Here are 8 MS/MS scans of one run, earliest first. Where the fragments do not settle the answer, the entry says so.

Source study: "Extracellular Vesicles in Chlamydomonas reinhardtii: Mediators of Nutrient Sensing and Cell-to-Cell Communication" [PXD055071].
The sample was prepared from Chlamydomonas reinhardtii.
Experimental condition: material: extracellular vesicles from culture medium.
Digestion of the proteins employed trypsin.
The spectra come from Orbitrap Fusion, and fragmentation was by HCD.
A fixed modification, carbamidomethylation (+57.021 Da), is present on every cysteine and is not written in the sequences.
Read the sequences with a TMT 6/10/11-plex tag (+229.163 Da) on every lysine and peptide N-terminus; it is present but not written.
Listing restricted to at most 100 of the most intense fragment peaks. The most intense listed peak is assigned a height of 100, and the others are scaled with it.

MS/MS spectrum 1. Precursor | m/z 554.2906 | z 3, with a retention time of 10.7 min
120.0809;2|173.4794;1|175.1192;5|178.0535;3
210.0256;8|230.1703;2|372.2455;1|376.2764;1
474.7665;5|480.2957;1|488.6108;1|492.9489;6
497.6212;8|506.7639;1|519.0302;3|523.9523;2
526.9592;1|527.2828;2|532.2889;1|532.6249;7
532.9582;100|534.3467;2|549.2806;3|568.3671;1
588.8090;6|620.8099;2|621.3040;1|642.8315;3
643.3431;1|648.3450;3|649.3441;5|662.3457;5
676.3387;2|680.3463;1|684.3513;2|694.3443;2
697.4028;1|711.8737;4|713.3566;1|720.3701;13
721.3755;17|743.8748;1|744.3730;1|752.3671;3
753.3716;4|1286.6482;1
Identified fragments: 120.0809 (F immonium), 175.1192 (y1), 230.1703 (tag ion), 506.7639 (b4(2+)), 532.9582 (precursor-CH4SO(3+)), 620.8099 (b6(2+)), 642.8315 (y8(2+)), 649.3441 (y5), 694.3443 (b7(2+)), 743.8748 (b8(2+)), 744.3730 (b8(2+) 13C)
Plausible peptides:
1) M[Oxidation]M[Dioxidation]KDNNFVR, tentative

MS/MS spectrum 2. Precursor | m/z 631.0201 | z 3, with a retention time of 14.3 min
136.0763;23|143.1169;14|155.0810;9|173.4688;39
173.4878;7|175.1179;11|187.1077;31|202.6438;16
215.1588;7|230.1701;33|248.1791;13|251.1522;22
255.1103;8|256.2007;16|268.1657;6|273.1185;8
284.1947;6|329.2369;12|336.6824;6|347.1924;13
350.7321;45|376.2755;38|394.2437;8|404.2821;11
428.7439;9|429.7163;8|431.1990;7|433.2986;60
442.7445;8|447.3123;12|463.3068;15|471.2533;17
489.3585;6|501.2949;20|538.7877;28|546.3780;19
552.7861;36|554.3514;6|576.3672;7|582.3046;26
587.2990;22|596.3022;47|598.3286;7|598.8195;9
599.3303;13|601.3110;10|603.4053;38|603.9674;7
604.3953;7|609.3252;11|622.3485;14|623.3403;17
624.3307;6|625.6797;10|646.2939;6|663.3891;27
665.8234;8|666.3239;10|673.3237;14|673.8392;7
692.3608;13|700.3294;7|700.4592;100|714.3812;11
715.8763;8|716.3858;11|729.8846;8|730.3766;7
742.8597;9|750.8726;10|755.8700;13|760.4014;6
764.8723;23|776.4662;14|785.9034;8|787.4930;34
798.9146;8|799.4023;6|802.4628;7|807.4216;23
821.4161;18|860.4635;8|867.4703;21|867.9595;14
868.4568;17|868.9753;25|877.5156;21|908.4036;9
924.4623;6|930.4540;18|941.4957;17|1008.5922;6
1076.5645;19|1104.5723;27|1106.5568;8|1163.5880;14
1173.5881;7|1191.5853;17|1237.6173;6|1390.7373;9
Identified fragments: 136.0763 (Y immonium), 155.0810 (int GP), 230.1701 (tag ion), 251.1522 (b2(2+)), 268.1657 (int PGI), 350.7321 (y5(2+)), 376.2755 (y1), 394.2437 (y6(2+)), 433.2986 (y2), 442.7445 (b7(2+)), 471.2533 (b8(2+)), 501.2949 (b2), 546.3780 (y3), 552.7861 (b9(2+)), 587.2990 (b10-H2O(2+)), 596.3022 (b10(2+)), 603.4053 (y4), 700.4592 (y5), 716.3858 (b5), 729.8846 (b13(2+)), 787.4930 (y6), 924.4623 (b8-NH3), 941.4957 (b8), 1076.5645 (a9), 1104.5723 (b9), 1173.5881 (b10-H2O), 1191.5853 (b10), 1390.7373 (y13)
Plausible peptides:
1) RN[Deamidated]GTGPAGYSPGIGK, confident
Share of listed intensity explained: 44%; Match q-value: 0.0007

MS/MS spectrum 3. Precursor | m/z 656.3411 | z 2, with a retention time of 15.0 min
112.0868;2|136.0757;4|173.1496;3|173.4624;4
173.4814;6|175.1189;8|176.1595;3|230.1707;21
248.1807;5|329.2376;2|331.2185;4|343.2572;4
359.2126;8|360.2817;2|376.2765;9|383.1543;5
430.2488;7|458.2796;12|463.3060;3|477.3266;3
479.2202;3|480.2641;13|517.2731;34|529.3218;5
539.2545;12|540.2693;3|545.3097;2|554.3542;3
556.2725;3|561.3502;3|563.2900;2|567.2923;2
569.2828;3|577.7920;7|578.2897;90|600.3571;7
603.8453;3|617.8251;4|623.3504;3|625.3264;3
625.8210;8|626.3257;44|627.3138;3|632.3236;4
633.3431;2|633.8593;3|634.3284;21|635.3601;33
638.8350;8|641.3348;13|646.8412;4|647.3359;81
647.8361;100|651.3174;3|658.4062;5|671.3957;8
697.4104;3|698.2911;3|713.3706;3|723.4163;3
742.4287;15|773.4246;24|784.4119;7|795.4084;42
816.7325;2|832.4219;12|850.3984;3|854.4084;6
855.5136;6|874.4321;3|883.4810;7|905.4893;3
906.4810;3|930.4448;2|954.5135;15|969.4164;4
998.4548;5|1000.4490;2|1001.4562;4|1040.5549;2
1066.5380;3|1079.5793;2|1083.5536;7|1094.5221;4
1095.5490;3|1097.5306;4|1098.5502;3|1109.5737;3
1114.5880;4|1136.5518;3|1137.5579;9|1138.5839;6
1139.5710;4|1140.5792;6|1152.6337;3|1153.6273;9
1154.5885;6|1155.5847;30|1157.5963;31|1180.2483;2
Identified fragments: 112.0868 (R-NH3 immonium), 175.1189 (y1), 230.1707 (tag ion), 343.2572 (b1), 430.2488 (y4), 458.2796 (b2), 517.2731 (y5), 545.3097 (b3), 647.3359 (precursor-H2O(2+)), 647.8361 (precursor-NH3(2+)), 658.4062 (b4), 795.4084 (b5), 854.4084 (y8), 969.4164 (y9), 1137.5579 (b9)
Plausible peptides:
1) LDSIDSPTGR and a sodium ion in place of a proton (+21.982 Da), position not fixed by the fragments, fairly confident

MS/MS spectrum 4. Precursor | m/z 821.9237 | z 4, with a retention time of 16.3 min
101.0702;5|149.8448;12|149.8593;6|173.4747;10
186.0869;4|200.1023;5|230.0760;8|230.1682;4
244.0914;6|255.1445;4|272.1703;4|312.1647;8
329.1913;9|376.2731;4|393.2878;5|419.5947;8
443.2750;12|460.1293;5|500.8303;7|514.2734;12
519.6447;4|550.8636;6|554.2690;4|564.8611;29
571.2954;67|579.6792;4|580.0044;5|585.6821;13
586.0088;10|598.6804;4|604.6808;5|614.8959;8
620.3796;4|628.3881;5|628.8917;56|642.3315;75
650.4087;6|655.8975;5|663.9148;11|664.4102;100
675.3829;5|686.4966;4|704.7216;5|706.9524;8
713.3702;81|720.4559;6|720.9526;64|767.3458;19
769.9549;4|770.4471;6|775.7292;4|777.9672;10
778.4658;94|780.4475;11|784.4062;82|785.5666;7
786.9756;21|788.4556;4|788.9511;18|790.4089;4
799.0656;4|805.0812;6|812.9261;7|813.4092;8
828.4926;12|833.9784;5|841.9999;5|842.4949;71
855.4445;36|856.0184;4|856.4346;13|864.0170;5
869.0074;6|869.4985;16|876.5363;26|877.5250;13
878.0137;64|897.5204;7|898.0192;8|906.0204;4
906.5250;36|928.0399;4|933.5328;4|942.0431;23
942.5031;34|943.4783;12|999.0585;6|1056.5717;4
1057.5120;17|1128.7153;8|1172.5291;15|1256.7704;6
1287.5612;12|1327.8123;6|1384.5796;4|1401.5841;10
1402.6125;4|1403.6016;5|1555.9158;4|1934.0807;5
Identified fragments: 101.0702 (Q immonium), 186.0869 (int AN), 200.1023 (int QA), 230.0760 (int ND), 230.1682 (tag ion), 244.0914 (int DQ), 255.1445 (y2-NH3), 272.1703 (y2), 312.1647 (y3-NH3), 329.1913 (y3), 393.2878 (b3(2+)), 460.1293 (int NDDD), 500.8303 (b5(2+)), 514.2734 (y5), 554.2690 (y6-NH3), 564.8611 (b6(2+)), 571.2954 (y6), 620.3796 (b7-NH3(2+)), 628.8917 (b7(2+)), 642.3315 (y7), 655.8975 (b8-NH3(2+)), 664.4102 (b8(2+)), 686.4966 (b2), 713.3702 (y8), 720.9526 (b9(2+)), 769.9549 (b10-NH3(2+)), 778.4658 (b10(2+)), 784.4062 (y9), 785.5666 (b3), 833.9784 (b11-NH3(2+)), 842.4949 (b11(2+)), 855.4445 (y10), 869.0074 (b12-H2O(2+)), 869.4985 (b12-NH3(2+)), 878.0137 (b12(2+)), 897.5204 (b13-H2O(2+)), 898.0192 (b13-H2O(2+) 13C), 906.5250 (b13(2+)), 933.5328 (b14-NH3(2+)), 942.0431 (b14(2+)), 999.0585 (b15(2+)), 1056.5717 (b16(2+)), 1057.5120 (y12), 1128.7153 (b6), 1172.5291 (y13), 1256.7704 (b7), 1287.5612 (y14), 1327.8123 (b8), 1384.5796 (y15-NH3), 1555.9158 (b10)
Plausible peptides:
1) KVVNTQQALDQAGANDDDSAAAAGGQGPR isolated at M+1, confident
Share of listed intensity explained: 72%; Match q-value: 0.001

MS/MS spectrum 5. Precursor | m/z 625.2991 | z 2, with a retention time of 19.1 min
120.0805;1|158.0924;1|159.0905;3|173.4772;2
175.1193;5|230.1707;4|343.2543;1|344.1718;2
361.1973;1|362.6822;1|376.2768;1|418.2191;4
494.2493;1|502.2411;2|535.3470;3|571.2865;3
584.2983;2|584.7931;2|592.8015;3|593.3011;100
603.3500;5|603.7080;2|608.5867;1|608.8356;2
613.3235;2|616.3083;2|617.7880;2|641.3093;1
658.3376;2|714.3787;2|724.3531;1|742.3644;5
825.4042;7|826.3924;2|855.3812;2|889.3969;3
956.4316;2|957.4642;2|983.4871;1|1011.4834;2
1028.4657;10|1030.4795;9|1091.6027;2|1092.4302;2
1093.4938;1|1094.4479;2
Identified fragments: 120.0805 (F immonium), 158.0924 (y1-NH3), 159.0905 (W immonium), 175.1193 (y1), 230.1707 (tag ion), 344.1718 (y2-NH3), 361.1973 (y2), 494.2493 (b2), 593.3011 (precursor-CH4SO(2+)), 613.3235 (a3), 641.3093 (b3), 724.3531 (b4-H2O), 742.3644 (b4), 825.4042 (b5-CH4SO), 855.3812 (y6-CH4SO), 889.3969 (b5), 1011.4834 (b6-CH4SO)
Plausible peptides:
1) TM[Dioxidation]FTM[Oxidation]WR, tentative

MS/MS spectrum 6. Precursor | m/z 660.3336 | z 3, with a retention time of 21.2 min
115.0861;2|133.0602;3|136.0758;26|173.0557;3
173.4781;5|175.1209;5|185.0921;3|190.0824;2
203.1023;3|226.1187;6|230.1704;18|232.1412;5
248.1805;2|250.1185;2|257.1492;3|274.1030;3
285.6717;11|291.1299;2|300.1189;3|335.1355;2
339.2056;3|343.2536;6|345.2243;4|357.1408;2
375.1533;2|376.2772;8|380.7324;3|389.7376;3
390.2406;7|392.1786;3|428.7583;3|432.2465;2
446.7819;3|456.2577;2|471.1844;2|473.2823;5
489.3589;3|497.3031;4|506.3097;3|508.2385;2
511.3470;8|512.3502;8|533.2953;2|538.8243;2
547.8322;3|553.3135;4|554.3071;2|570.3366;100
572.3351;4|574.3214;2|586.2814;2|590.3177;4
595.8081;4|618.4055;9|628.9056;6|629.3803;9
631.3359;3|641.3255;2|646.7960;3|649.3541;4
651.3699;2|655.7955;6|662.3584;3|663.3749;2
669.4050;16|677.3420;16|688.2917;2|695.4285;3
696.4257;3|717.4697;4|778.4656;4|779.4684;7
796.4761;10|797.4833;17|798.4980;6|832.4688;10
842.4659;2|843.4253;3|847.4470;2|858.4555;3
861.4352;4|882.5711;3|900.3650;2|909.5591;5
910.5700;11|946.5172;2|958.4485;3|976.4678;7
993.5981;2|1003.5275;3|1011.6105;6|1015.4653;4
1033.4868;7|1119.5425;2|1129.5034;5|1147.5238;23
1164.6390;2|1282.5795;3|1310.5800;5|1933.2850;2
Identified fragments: 136.0758 (Y immonium), 173.0557 (int DG), 175.1209 (y1), 185.0921 (int SP), 226.1187 (int PQ), 230.1704 (tag ion), 232.1412 (y2), 285.6717 (y5(2+)), 300.1189 (int PSD), 335.1355 (int GNY), 339.2056 (int PQL), 345.2243 (y3), 357.1408 (int PSDG), 432.2465 (b1), 456.2577 (y4-NH3), 471.1844 (int PSDGN), 473.2823 (y4), 533.2953 (b2), 553.3135 (y5-NH3), 570.3366 (y5), 590.3177 (b3), 649.3541 (a4), 669.4050 (y6), 677.3420 (b4), 832.4688 (y7), 843.4253 (b6-H2O), 861.4352 (b6), 946.5172 (y8), 958.4485 (b7-H2O), 976.4678 (b7), 1003.5275 (y9), 1015.4653 (b8-H2O), 1033.4868 (b8), 1129.5034 (b9-H2O), 1147.5238 (b9), 1310.5800 (b10)
Plausible peptides:
1) W[Oxidation]TGSPSDGNYVPQLGR, fairly confident
Share of listed intensity explained: 55%; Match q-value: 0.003

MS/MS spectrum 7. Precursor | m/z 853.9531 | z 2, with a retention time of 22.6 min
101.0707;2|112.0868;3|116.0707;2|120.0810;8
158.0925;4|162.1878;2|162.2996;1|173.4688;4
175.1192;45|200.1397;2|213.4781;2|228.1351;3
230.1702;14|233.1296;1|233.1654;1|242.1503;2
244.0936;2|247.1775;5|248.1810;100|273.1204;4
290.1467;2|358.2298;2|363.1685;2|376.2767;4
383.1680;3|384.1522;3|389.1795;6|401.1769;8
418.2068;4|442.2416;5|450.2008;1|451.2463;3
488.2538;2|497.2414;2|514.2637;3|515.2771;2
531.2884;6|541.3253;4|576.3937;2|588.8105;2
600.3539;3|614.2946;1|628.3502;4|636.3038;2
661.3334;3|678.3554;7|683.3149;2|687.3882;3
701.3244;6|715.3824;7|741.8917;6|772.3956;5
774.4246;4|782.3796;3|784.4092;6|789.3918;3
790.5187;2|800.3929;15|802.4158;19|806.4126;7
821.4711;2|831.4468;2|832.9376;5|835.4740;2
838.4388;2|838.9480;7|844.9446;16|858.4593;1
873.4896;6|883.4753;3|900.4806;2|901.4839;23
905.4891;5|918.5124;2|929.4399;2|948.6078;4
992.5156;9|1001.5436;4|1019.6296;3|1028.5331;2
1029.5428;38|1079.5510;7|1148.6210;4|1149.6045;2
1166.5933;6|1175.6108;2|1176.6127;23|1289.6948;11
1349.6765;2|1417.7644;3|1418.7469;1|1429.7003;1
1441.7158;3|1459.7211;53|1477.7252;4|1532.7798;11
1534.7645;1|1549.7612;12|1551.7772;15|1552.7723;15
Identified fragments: 101.0707 (Q immonium), 112.0868 (R-NH3 immonium), 120.0810 (F immonium), 158.0925 (y1-NH3), 175.1192 (y1), 200.1397 (int VQ-CO), 228.1351 (int VQ), 230.1702 (tag ion), 242.1503 (int LQ), 244.0936 (int QD), 273.1204 (y2-NH3), 290.1467 (y2), 401.1769 (y3-NH3), 418.2068 (y3), 488.2538 (y8-NH3(2+)), 514.2637 (y4-NH3), 531.2884 (y4), 541.3253 (b3), 600.3539 (a4), 628.3502 (b4), 661.3334 (y5-NH3), 678.3554 (y5), 687.3882 (a5), 715.3824 (b5), 774.4246 (a6), 784.4092 (b6-H2O), 789.3918 (y6-NH3), 802.4158 (b6), 806.4126 (y6), 844.9446 (precursor-H2O(2+)), 873.4896 (a7), 883.4753 (b7-H2O), 901.4839 (b7), 905.4891 (y7), 992.5156 (y8), 1001.5436 (a8), 1029.5428 (b8), 1079.5510 (y9), 1148.6210 (a9), 1166.5933 (y10), 1176.6127 (b9), 1289.6948 (b10), 1349.6765 (y12-NH3), 1417.7644 (b11), 1532.7798 (b12)
Plausible peptides:
1) Q[Ammonia-loss]ISSSSVQFLQDR, doubtful

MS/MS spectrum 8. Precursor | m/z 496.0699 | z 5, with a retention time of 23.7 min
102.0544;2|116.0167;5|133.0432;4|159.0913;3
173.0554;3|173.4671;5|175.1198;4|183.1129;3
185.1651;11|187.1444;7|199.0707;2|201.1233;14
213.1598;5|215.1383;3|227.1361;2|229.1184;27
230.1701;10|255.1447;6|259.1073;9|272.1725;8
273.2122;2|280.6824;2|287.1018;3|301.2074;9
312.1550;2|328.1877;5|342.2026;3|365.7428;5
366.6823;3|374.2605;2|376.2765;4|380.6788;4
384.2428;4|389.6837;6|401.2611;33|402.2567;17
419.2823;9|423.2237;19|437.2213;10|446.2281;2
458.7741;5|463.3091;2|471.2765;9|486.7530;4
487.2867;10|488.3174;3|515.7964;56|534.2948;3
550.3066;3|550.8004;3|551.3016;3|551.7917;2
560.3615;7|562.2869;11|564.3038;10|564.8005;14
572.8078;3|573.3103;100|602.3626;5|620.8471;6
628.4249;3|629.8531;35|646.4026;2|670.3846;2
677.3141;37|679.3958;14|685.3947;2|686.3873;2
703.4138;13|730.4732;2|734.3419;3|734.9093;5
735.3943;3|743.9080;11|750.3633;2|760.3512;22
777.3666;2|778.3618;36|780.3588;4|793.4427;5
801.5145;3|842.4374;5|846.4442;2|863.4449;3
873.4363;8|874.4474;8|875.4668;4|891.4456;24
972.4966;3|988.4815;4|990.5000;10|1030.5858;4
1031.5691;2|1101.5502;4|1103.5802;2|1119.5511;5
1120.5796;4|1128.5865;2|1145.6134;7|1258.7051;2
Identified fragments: 102.0544 (E immonium), 133.0432 (C(cam) immonium), 173.0554 (int N[Deamidated]G), 175.1198 (y1), 185.1651 (int IV-CO), 187.1444 (int TI-CO), 201.1233 (int VE-CO), 213.1598 (int IV), 215.1383 (int TI), 229.1184 (int VE), 230.1701 (tag ion), 255.1447 (y2-NH3), 272.1725 (y2), 273.2122 (a1), 301.2074 (b1), 328.1877 (int VEV), 342.2026 (int IVE), 365.7428 (y4(2+)), 374.2605 (a2), 384.2428 (b2-H2O), 401.2611 (y5(2+)), 402.2567 (b2), 458.7741 (y6(2+)), 487.2867 (y7(2+)), 515.7964 (y8(2+)), 534.2948 (a3), 562.2869 (b3), 564.3038 (y9-H2O(2+)), 564.8005 (y9-NH3(2+)), 573.3103 (y9(2+)), 620.8471 (y10-H2O(2+)), 629.8531 (y10(2+)), 670.3846 (y11-H2O(2+)), 677.3141 (b4), 730.4732 (y4), 734.9093 (y12-H2O(2+)), 735.3943 (y12-NH3(2+)), 743.9080 (y12(2+)), 750.3633 (a5), 760.3512 (b5-H2O), 778.3618 (b5), 793.4427 (y13(2+)), 801.5145 (y5), 863.4449 (a6), 873.4363 (b6-H2O), 874.4474 (b6-H2O 13C), 891.4456 (b6), 972.4966 (b7-H2O), 1030.5858 (y8), 1101.5502 (b8-H2O), 1119.5511 (b8), 1128.5865 (y9-NH3), 1145.6134 (y9), 1258.7051 (y10)
Plausible peptides:
1) ATCDTIVEVLN[Deamidated]GGDATKPR, confident
Share of listed intensity explained: 74%; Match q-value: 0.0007